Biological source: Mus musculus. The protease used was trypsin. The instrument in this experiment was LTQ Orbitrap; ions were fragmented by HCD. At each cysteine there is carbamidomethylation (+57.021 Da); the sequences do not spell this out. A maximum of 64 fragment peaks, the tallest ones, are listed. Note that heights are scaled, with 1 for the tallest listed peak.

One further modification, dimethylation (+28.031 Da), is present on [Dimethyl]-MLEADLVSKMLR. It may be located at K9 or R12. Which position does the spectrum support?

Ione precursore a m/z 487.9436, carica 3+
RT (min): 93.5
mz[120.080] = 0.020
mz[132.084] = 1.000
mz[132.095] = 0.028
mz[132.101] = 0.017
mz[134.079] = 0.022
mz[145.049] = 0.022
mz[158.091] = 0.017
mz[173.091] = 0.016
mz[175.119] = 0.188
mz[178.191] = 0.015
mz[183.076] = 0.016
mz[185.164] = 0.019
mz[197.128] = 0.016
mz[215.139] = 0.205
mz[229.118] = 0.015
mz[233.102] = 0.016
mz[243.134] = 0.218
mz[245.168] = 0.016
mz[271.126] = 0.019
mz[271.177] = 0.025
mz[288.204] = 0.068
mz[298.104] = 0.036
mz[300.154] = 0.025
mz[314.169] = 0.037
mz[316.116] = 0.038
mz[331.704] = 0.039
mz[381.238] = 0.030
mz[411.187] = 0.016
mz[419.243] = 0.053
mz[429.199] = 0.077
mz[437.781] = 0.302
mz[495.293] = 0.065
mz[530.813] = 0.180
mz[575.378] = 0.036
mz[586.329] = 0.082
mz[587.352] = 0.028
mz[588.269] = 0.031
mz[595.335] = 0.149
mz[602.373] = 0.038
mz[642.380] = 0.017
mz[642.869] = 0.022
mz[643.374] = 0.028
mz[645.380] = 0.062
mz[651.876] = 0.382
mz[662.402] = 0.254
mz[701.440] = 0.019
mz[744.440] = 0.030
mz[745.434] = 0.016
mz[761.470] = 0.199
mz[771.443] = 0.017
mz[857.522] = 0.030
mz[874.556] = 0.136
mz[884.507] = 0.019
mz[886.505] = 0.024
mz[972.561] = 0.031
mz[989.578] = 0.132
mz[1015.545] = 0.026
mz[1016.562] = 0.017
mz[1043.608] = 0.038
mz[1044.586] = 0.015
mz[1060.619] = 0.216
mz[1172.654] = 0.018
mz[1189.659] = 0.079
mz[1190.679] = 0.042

The site is K9: [Dimethyl]-MLEADLVSK[Dimethyl]MLR. y1 at 175.119, y2 at 288.204 and y3 at 419.243 will fit K9 but will not fit R12.

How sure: 90%
Annotated peaks: 132.08 a1; 158.09 y1-NH3; 175.12 y1; 215.14 int. LE-CO; 229.12 int. DL; 243.13 int. LE; 245.17 a2; 271.18 y2-NH3; 288.20 y2; 298.10 int. EAD-H2O; 300.15 int. ADL; 314.17 int. LEA; 316.12 int. EAD; 331.70 y5²⁺; 381.24 y6²⁺; 419.24 y3; 429.20 int. LEAD; 437.78 y7²⁺; 495.29 y8²⁺; 530.81 y9²⁺; 586.33 y10-H2O²⁺; 588.27 b5; 595.34 y10²⁺; 642.87 y11-H2O²⁺; 643.37 y11-H2O²⁺ iso1; 645.38 y5-NH3; 651.88 y11²⁺; 662.40 y5; 744.44 y6-NH3; 761.47 y6; 857.52 y7-NH3; 874.56 y7; 972.56 y8-NH3; 989.58 y8; 1060.62 y9; 1189.66 y10